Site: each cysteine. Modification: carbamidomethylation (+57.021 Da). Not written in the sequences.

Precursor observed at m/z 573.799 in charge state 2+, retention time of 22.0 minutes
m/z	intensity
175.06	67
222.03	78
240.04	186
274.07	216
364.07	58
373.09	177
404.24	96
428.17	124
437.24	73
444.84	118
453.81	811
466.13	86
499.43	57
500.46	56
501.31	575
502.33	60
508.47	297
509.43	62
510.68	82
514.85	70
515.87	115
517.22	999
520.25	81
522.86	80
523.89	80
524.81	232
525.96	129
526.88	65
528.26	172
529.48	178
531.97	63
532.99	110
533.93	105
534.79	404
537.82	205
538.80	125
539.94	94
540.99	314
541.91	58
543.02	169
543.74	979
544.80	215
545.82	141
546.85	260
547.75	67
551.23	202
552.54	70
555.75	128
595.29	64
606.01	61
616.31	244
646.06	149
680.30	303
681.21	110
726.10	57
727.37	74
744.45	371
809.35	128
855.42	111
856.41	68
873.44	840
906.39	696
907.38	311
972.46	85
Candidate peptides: {"LCEQDKVVR": 0.99}
Intensity explained: 31%
Cleavages seen: 7 of 8
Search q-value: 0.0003
Observed mass: 1145.583 Da
Fragment matches: y(1) (175.06) | b(2) or y(2) (274.07) | y(3) (373.09) | y(4) (501.31) | y(4) M+1 (502.33) | y(8)(2+) (517.22) | y(5) (616.31) | b(5) (646.06) | y(6)-NH3 (727.37) | y(6) (744.45) | b(7)-H2O or y(7)-H2O (855.42) | y(7) (873.44) | b(8) (972.46)

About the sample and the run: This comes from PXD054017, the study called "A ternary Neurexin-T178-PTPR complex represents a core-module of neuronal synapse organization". Organisms in this study: Mus musculus and Rattus norvegicus. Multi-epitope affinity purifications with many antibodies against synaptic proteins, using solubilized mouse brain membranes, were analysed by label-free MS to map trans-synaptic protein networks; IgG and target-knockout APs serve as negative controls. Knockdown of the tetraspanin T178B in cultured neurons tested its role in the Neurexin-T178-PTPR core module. Sample conditions: material: brain membrane fraction; treatment: affinity purification with anti-NRX1A; method: Orbitrap Elite, CID top10. Protein cleavage by trypsin. Dissociation method: CID. MS2 resolution: low (0.5 m/z tolerance).